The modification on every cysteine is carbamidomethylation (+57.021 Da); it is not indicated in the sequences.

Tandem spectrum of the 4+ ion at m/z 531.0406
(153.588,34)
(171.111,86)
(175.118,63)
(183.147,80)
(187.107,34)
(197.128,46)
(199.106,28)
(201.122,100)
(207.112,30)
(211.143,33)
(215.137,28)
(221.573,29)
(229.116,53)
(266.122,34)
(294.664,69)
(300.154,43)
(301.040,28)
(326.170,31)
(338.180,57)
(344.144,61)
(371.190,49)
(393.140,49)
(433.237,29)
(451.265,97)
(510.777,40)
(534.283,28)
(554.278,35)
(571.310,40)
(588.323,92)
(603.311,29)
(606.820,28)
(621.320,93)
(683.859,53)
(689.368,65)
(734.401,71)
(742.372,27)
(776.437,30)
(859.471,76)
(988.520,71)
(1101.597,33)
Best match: KVDLDLAHQIEGLTHLYR 99%
Mods: none | Monoisotopic mass: 2120.1378 Da | Source protein: DUF3209 domain-containing protein (NITMOv2_1591, A0A0K2GAP3) | Position in protein: 91-108 | Taxon: Nitrospira moscoviensis | Precursor neutral mass: 2120.133 Da
Peaks accounted for: y1 (175.118); LT-H2O internal (197.128); DL-CO internal (201.122); b2-NH3 (211.143); LT internal (215.137); DL internal (229.116); HQ internal (266.122); y4^2+ (294.664); b3-NH3 (326.170); y2 (338.180); DLD internal (344.144); y3 (451.265); b9^2+ (510.777); b5-NH3 (554.278); b5 (571.310); y4 (588.323); y10-NH3^2+ (606.820); y11^2+ (683.859); y5 (689.368); y7 (859.471); y8 (988.520); y9 (1101.597)
Likely also present: GLEALGAEILSTGGTAK (3+, m/z 529.96): b2 (171.111); b3 (300.154); b4 (371.190); y5 (433.237); y6 (534.283); y7 (621.320); y8 (734.401)

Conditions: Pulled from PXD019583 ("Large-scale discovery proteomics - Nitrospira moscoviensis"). The biological source of the sample is Nitrospira moscoviensis. The sample: run type: fraction series; strain: M-1; genome: NZ_CP011801.1; material: cells; medium: NOB mineral salts medium with nitrite; setting: membrane bioreactor, steady state; extract: soluble protein fraction, high pH reversed-phase fractionated; fraction: high pH fraction 6. Digest: trypsin. The instrument was Q Exactive.